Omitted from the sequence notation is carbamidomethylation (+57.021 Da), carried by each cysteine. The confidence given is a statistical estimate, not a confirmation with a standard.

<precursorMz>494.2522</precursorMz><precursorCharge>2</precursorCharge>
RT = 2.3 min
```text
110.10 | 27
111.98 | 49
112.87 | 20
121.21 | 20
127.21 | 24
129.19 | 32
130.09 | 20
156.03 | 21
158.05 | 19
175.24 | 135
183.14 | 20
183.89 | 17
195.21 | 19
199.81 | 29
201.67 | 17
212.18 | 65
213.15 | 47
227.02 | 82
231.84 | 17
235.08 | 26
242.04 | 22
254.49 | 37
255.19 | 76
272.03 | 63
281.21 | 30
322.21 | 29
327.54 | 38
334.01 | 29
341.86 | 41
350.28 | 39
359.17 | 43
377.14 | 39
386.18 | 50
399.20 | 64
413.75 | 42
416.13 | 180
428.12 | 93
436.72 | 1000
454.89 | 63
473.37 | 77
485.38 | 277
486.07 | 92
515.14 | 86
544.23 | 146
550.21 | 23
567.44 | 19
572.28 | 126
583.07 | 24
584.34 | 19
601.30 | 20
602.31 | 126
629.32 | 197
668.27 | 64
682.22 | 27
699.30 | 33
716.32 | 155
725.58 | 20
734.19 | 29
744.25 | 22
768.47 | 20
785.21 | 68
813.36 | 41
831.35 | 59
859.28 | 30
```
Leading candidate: DRNSVGPSR 99%
Modified residues: none
Molecular formula: C38H66N16O15
Calculated mass: 986.4894 Da
Explained intensity: 67%
Backbone bonds with an ion: 7 of 8
Measured neutral mass: 986.490 Da
Stretches of unproven order: P7-S8
Explained peaks:
- 175.24: y1
- 255.19: b2-NH3
- 272.03: b2
- 359.17: y3
- 386.18: b3
- 399.20: y4-NH3
- 416.13: y4
- 436.72: y8 2+
- 473.37: b4
- 485.38: p-H2O 2+
- 486.07: p-NH3 2+
- 515.14: y5
- 544.23: a5
- 572.28: b5
- 601.30: a6
- 602.31: y6
- 629.32: b6
- 699.30: y7-NH3
- 716.32: y7
- 813.36: b8

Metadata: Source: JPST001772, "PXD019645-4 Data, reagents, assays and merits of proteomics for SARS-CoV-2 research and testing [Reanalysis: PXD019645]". Spectral libraries for DIA and PRM assays of viral proteins were also generated. Proteolysis: trypsin. Spectrometer: Orbitrap Fusion Lumos. Fragments were measured at unit resolution, so match them within 0.5 m/z.